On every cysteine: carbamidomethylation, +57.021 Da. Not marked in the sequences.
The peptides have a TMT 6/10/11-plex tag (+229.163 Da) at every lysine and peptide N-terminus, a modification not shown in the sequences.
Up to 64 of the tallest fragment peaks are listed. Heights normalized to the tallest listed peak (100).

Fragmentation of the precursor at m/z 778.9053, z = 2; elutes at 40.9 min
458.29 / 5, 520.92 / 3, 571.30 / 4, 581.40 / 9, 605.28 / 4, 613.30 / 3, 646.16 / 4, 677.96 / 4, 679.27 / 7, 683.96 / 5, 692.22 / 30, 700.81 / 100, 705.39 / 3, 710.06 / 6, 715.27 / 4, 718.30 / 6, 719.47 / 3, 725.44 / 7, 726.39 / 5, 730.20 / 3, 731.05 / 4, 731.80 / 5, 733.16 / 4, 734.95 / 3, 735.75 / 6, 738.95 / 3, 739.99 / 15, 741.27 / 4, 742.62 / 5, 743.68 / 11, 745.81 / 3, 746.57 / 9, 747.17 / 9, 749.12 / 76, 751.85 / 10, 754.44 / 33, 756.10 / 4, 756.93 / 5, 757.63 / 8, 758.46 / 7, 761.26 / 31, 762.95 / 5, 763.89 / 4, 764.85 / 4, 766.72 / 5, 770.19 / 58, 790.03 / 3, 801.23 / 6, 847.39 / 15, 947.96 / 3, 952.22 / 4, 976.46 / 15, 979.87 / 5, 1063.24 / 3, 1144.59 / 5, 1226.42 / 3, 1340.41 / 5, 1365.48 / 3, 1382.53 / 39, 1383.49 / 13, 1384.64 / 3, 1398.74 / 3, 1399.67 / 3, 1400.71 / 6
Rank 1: NNIFEESYRR
Probability: 0.99
Close rivals: nothing close
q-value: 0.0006
Organism: Homo sapiens
Ion assignments:
mz,ion
458.29,b2
571.30,b3
581.40,y4
692.22,b9++ or y5-H2O
718.30,b4
719.47,b4 isotope
770.19,precursor-H2O++
847.39,b5
976.46,b6
1226.42,b8
1382.53,b9
1383.49,b9 isotope

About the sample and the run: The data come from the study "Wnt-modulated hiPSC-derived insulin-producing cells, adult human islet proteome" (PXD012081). The sample derives from Homo sapiens. The proteins had been digested by trypsin. Instrument: Orbitrap Fusion; fragmentation: CID. MS2 resolution: low (0.5 m/z tolerance).